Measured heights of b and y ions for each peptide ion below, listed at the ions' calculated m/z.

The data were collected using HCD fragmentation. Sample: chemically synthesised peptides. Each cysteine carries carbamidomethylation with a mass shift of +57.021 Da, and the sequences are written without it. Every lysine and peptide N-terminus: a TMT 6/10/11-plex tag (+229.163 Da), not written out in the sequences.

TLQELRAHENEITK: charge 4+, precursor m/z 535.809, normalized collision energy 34
- 477.3234 (1.00) y(2)
- 517.6090 (0.72) b(11)(3+)
- 474.5948 (0.41) b(10)(3+)
- 775.9099 (0.38) b(11)(2+)
- 376.2757 (0.27) y(1)
- 589.8458 (0.24) b(8)(2+)
- 654.3671 (0.14) b(9)(2+)
- 711.3885 (0.12) b(10)(2+)
- 436.5805 (0.09) b(9)(3+)
- 590.4075 (0.09) y(3)
- 555.3037 (0.07) b(12)(3+)
- 701.4031 (0.07) b(4)
- 521.3163 (0.04) b(7)(2+)
- 719.4501 (0.04) y(4)
- 239.1653 (0.03) y(2)(2+)
- 393.5663 (0.03) b(8)(3+)
- 485.7978 (0.03) b(6)(2+)
- 832.4519 (0.03) b(12)(2+)
- 444.3019 (0.01) b(2)
- 480.6104 (0.01) y(10)(3+)
- 588.9863 (0.01) b(13)(3+)

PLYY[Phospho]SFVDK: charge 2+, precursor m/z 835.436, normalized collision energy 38
- 376.2757 (1.00) y(1)
- 440.3070 (0.46) b(2)
- 603.3704 (0.33) b(3)
- 491.3027 (0.28) y(2)
- 1294.5958 (0.23) b(8)
- 824.4716 (0.18) y(5)
- 590.3711 (0.14) y(3)
- 846.4000 (0.14) b(4)
- 737.4395 (0.10) y(4)
- 1230.5646 (0.10) y(7)
- 933.4321 (0.09) b(5)
- 1067.5012 (0.09) y(6)
- 1080.5005 (0.09) b(6)
- 1179.5688 (0.09) b(7)
- 327.2230 (0.04) b(1)
- 1343.6486 (0.04) y(8)

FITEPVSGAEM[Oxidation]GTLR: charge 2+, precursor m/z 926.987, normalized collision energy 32
- 720.4130 (1.00) b(4)
- 377.2386 (0.79) b(1)
- 490.3227 (0.61) b(2)
- 1133.5619 (0.39) y(11)
- 591.3704 (0.33) b(3)
- 175.1190 (0.23) y(1)
- 916.5341 (0.18) b(6)
- 1363.6522 (0.18) y(13)
- 1260.6674 (0.17) b(10)
- 1131.6248 (0.10) b(9)
- 1476.7363 (0.10) y(14)
- 593.3076 (0.09) y(5)
- 446.2722 (0.08) y(4)
- 1003.5662 (0.08) b(7)
- 1262.6045 (0.08) y(12)
- 817.4657 (0.07) b(5)
- 288.2030 (0.06) y(2)
- 937.4407 (0.06) y(9)
- 1060.5876 (0.05) b(8)
- 850.4088 (0.04) y(8)
- 389.2507 (0.02) y(3)
- 1036.5092 (0.02) y(10)
- 1407.7028 (0.02) b(11)
- 1678.8560 (0.02) b(14)
- 567.2846 (0.01) y(11)(2+)
- 722.3502 (0.01) y(6)
- 793.3873 (0.01) y(7)
- 1565.7719 (0.01) b(13)

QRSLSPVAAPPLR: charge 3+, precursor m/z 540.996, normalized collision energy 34
- 570.3403 (1.00) b(9)(2+)
- 534.8218 (0.87) b(8)(2+)
- 624.3828 (0.82) y(6)
- 175.1190 (0.69) y(1)
- 482.3085 (0.58) y(4)
- 499.3032 (0.49) b(7)(2+)
- 820.5040 (0.40) y(8)
- 553.3456 (0.31) y(5)
- 401.2426 (0.25) b(5)(2+)
- 723.4512 (0.22) y(7)
- 385.2558 (0.16) y(3)
- 257.6686 (0.15) b(2)(2+)
- 449.7690 (0.15) b(6)(2+)
- 1139.6735 (0.15) b(9)
- 241.6579 (0.13) y(4)(2+)
- 301.1846 (0.13) b(3)(2+)
- 618.8668 (0.11) b(10)(2+)
- 801.4780 (0.11) b(5)
- 723.9351 (0.09) b(12)(2+)
- 907.5359 (0.09) y(9)
- 358.2288 (0.07) b(1)
- 1068.6364 (0.07) b(8)
- 1107.6521 (0.07) y(11)
- 410.7556 (0.05) y(8)(2+)
- 667.3931 (0.05) b(11)(2+)
- 997.5992 (0.05) b(7)
- 357.7266 (0.04) b(4)(2+)
- 714.4460 (0.04) b(4)
- 1020.6201 (0.04) y(10)
- 288.2030 (0.02) y(2)

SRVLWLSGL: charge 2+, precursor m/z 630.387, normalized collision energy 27
- 536.3292 (1.00) b(7)(2+)
- 492.8132 (0.76) b(6)(2+)
- 564.8400 (0.65) b(8)(2+)
- 276.1554 (0.45) y(3)
- 189.1234 (0.31) y(2)
- 436.2712 (0.31) b(5)(2+)
- 984.6192 (0.24) b(6)
- 132.1019 (0.19) y(1)
- 685.4558 (0.14) b(4)
- 871.5352 (0.13) b(5)
- 389.2395 (0.12) y(4)
- 343.2315 (0.10) b(4)(2+)
- 575.3188 (0.10) y(5)
- 1071.6512 (0.08) b(7)
- 473.3033 (0.06) b(2)
- 317.2022 (0.05) b(1)
- 572.3718 (0.05) b(3)
- 1128.6727 (0.04) b(8)

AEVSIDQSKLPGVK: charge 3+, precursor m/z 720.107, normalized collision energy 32
- 629.4184 (1.00) y(4)
- 765.4506 (0.70) b(10)(2+)
- 657.9291 (0.65) y(8)(2+)
- 708.9086 (0.62) b(9)(2+)
- 844.4614 (0.48) b(6)
- 376.2757 (0.23) y(1)
- 430.2499 (0.22) b(2)
- 815.5006 (0.18) y(11)(2+)
- 742.5024 (0.16) y(5)
- 865.0349 (0.16) y(12)(2+)
- 529.3184 (0.13) b(3)
- 301.2073 (0.12) b(1)
- 593.8998 (0.11) y(7)(2+)
- 616.3503 (0.10) b(4)
- 892.0219 (0.10) b(13)(2+)
- 929.5562 (0.10) y(13)(2+)
- 715.4426 (0.09) y(9)(2+)
- 842.4877 (0.09) b(12)(2+)
- 729.4344 (0.07) b(5)
- 972.5200 (0.07) b(7)
- 532.3656 (0.06) y(3)
- 550.3838 (0.06) y(6)(2+)
- 771.9846 (0.06) y(10)(2+)
- 1059.5520 (0.05) b(8)
- 475.3441 (0.04) y(2)
- 1529.8939 (0.04) b(10)
- 315.2128 (0.02) y(4)(2+)

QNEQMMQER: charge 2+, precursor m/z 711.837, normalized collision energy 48
- 175.1190 (1.00) y(1)
- 729.3729 (0.96) b(4)
- 601.3143 (0.72) b(3)
- 358.2288 (0.64) b(1)
- 472.2717 (0.47) b(2)
- 860.4134 (0.22) b(5)
- 304.1616 (0.19) y(2)
- 563.2606 (0.13) y(4)
- 694.3011 (0.13) y(5)
- 822.3597 (0.12) y(6)
- 432.2201 (0.11) y(3)
- 1065.4452 (0.08) y(8)
- 991.4539 (0.07) b(6)
- 951.4023 (0.06) y(7)

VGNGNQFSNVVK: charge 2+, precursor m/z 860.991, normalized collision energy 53
- 329.2386 (1.00) b(1)
- 376.2757 (0.72) y(1)
- 386.2601 (0.63) b(2)
- 671.3674 (0.63) b(5)
- 500.3030 (0.55) b(3)
- 557.3245 (0.39) b(4)
- 799.4260 (0.29) b(6)
- 475.3441 (0.26) y(2)
- 946.4944 (0.05) b(7)
- 775.4875 (0.04) y(5)
- 1033.5264 (0.04) b(8)
- 1147.5693 (0.04) b(9)
- 574.4125 (0.03) y(3)

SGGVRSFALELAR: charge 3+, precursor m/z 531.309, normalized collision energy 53
- 175.1190 (1.00) y(1)
- 431.2452 (0.70) b(3)
- 530.3136 (0.27) b(4)
- 359.2401 (0.20) y(3)
- 374.2237 (0.18) b(2)
- 496.2798 (0.16) b(8)(2+)
- 343.7110 (0.13) b(5)(2+)
- 672.4039 (0.13) y(6)
- 246.1561 (0.12) y(2)
- 317.2022 (0.11) b(1)
- 460.7612 (0.11) b(7)(2+)
- 488.2827 (0.11) y(4)
- 387.2270 (0.07) b(6)(2+)
- 601.3668 (0.07) y(5)
- 906.5043 (0.07) y(8)
- 552.8218 (0.05) b(9)(2+)
- 819.4723 (0.05) y(7)
- 920.5151 (0.05) b(7)
- 617.3431 (0.04) b(10)(2+)
- 991.5522 (0.02) b(8)

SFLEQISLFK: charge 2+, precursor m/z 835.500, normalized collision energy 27
- 723.4603 (1.00) y(4)
- 947.5400 (0.77) b(6)
- 376.2757 (0.67) y(1)
- 706.3973 (0.64) b(4)
- 523.3442 (0.61) y(2)
- 577.3547 (0.45) b(3)
- 964.6029 (0.38) y(6)
- 464.2707 (0.33) b(2)
- 636.4282 (0.33) y(3)
- 317.2022 (0.32) b(1)
- 1093.6455 (0.31) y(7)
- 1034.5720 (0.21) b(7)
- 1147.6560 (0.20) b(8)
- 1294.7245 (0.15) b(9)
- 1206.7295 (0.14) y(8)
- 1353.7980 (0.09) y(9)

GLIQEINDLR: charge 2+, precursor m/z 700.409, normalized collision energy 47
- 288.2030 (1.00) y(2)
- 175.1190 (0.45) y(1)
- 400.2757 (0.40) b(2)
- 287.1917 (0.30) b(1)
- 513.3598 (0.27) b(3)
- 641.4184 (0.19) b(4)
- 770.4610 (0.15) b(5)
- 630.3569 (0.05) y(5)
- 403.2299 (0.02) y(3)
- 887.4581 (0.02) y(7)
- 1000.5422 (0.02) y(8)
- 517.2729 (0.01) y(4)
- 759.3995 (0.01) y(6)
- 1113.6262 (0.01) y(9)

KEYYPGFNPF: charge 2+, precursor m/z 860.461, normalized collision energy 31
- 729.3951 (1.00) b(8)(2+)
- 263.1390 (0.55) y(2)
- 1042.5974 (0.47) b(4)
- 1457.7830 (0.34) b(8)
- 598.8394 (0.31) b(6)(2+)
- 672.3737 (0.30) b(7)(2+)
- 879.5340 (0.23) b(3)
- 1343.7400 (0.15) b(7)
- 678.3246 (0.14) y(6)
- 716.4707 (0.11) b(2)
- 1196.6716 (0.11) b(6)
- 377.1819 (0.07) y(3)
- 587.4281 (0.07) b(1)
- 570.3287 (0.05) b(5)(2+)
- 777.9215 (0.05) b(9)(2+)
- 841.3879 (0.02) y(7)